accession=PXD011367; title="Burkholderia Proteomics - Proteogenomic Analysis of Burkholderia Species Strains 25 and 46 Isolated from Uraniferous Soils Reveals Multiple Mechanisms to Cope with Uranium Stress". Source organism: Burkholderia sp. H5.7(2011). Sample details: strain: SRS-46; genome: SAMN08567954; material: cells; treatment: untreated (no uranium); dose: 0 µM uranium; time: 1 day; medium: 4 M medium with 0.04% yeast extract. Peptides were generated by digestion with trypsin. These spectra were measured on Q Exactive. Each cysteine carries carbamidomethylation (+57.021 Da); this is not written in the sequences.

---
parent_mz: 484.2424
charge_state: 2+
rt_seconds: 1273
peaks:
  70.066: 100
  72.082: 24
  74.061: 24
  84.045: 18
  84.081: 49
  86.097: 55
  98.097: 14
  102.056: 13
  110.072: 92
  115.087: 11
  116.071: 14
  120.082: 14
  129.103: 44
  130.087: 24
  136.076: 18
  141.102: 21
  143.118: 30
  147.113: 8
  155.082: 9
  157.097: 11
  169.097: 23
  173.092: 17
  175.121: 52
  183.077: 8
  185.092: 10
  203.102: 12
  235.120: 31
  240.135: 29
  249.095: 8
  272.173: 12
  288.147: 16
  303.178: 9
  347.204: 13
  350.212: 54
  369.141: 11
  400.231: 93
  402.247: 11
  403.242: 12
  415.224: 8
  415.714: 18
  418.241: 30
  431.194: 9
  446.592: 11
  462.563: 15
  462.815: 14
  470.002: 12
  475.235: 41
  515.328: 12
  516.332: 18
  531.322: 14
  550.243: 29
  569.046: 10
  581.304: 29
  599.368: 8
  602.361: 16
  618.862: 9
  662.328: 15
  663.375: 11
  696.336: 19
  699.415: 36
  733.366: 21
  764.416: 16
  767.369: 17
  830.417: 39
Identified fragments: 175.121 (y_1), 303.178 (y_2), 400.231 (y_3), 662.328 (y_5), 733.366 (y_6), 830.417 (y_7), 415.714 (y_7²⁺), 235.120 (b_2), 288.147 (b_3-H2O), 550.243 (b_5-H2O), 475.235 (p-H2O²⁺), 431.194 (internal PAFD), 70.066 (immonium P), 84.045 (immonium Q-NH3), 110.072 (immonium H), 120.082 (immonium F)
Plausible peptides:
- HPAFDPQR 99%
PTMs: none | Precursor error: +3.2 ppm | Bonds covered: 6 of 7 | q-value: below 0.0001 | Measured neutral mass: 966.470 Da | Residues whose order the peaks leave open: F4-D5
Apparently also in the isolation window: EAADYAATR (2+, m/z 484.23): 347.204 (y_3), 418.241 (y_4), 581.304 (y_5), 696.336 (y_6), 767.369 (y_7)